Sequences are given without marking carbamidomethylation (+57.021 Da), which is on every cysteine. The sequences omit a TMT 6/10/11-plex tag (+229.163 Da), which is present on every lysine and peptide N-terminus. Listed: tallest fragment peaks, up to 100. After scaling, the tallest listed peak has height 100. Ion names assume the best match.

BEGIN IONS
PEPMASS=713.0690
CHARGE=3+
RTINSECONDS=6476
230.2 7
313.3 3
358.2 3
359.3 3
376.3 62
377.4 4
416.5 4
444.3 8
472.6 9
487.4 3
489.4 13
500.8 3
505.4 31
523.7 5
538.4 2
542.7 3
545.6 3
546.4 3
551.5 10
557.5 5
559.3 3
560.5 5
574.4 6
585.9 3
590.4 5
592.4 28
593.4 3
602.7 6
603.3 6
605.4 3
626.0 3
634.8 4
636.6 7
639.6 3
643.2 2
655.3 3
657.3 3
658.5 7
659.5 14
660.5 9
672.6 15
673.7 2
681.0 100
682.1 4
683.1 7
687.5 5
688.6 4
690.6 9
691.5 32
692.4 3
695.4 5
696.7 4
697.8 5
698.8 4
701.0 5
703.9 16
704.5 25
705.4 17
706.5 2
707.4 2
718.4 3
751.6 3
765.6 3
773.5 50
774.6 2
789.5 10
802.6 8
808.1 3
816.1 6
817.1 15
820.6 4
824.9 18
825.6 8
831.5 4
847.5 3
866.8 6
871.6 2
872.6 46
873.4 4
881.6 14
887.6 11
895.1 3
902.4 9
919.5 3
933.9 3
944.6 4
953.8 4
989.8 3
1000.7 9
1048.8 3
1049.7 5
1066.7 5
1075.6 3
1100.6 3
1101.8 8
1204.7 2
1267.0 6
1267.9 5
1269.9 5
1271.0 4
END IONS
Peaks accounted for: 376.3 = y(1) +K, 505.4 = y(2) +E, 592.4 = y(3) +S, 705.4 = y(4) +L, 626.0 = y(9)^2+, 444.3 = b(2) +TI, 557.5 = b(3) +L, 658.5 = b(4) +T, 887.6 = b(6) +TQ, 1000.7 = b(7) +L, 1101.8 = b(8) +T, 551.5 = b(8)^2+, 773.5 = b(12)^2+, 817.1 = b(13)^2+ +S, 881.6 = b(14)^2+ +E, 359.3 = y(1)-NH3, 574.4 = y(3)-H2O, 687.5 = y(4)-H2O, 681.0 = y(10)-H2O^2+, 872.6 = b(14)-H2O^2+, 377.4 = y(1) M+1, 593.4 = y(3) M+1, 706.5 = y(4) M+1
ID: TILTTQLTSDELSEK
Confidence in the match: very strong, 98%
Modified residues: only the fixed ones
Chemical formula: C87[13C]8H163N19[15N]2O33
Explained intensity: 51%
Bonds covered: 10 of 14
Taxon: Mus musculus
Precursor neutral mass: 2136.185 Da
Peptide ends: one end was not made by the enzyme
Residues the ladder does not order: T1-I2, T5-Q6, S9-E11

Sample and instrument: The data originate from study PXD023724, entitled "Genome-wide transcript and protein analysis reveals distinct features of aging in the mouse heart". Species of origin: Mus musculus. Sample details: strain: Diversity Outbred; material: heart; mixed in run: 10 mice of ages 6, 12 and 18 months, both sexes. Protease for the digest: trypsin. The instrument was Orbitrap Fusion, and the fragmentation method was CID. The fragment scans are low resolution (about ±0.5 m/z).